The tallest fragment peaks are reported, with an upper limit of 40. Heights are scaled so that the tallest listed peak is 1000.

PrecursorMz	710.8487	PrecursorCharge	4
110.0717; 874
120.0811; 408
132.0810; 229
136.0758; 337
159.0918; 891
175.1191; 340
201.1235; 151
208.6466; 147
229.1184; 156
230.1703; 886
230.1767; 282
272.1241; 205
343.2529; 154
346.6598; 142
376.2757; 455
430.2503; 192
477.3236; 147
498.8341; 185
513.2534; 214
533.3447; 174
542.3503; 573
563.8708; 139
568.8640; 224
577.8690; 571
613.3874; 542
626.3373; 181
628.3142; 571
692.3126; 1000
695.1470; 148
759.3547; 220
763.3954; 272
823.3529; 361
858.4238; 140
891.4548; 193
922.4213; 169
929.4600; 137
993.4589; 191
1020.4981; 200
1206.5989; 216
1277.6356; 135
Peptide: [TMT6plex]-AEM[Oxidation]DMVAWGVDLASVEQHINSHR [very high]
Calculated mass: 2839.3584 Da
Error: +2.6 ppm
Matched intensity: 62%
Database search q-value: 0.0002
Protein match: Desmoplakin (DSP, P15924)
Organism: Homo sapiens
Neutral mass: 2839.366 Da
Assigned peaks: 175.1191: y1, 513.2534: y4, 626.3373: y5, 763.3954: y6, 891.4548: y7, 1020.4981: y8, 1206.5989: y10, 1277.6356: y11, 430.2503: b2, 692.3126: b4, 823.3529: b5, 922.4213: b6, 993.4589: b7, 628.3142: b4-64, 759.3547: b5-64, 858.4238: b6-64, 929.4600: b7-64, 201.1235: internal-DL-28, 229.1184: internal-DL, 272.1241: internal-GVD, 110.0717: immonium H, 159.0918: immonium W, 230.1703: intact tag

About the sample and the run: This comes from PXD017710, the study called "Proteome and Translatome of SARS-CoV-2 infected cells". Species: Homo sapiens. Sample details: run type: fraction series; material: cells; fraction: 7. The sample was digested using trypsin. Run on Q Exactive HF, fragmented with HCD.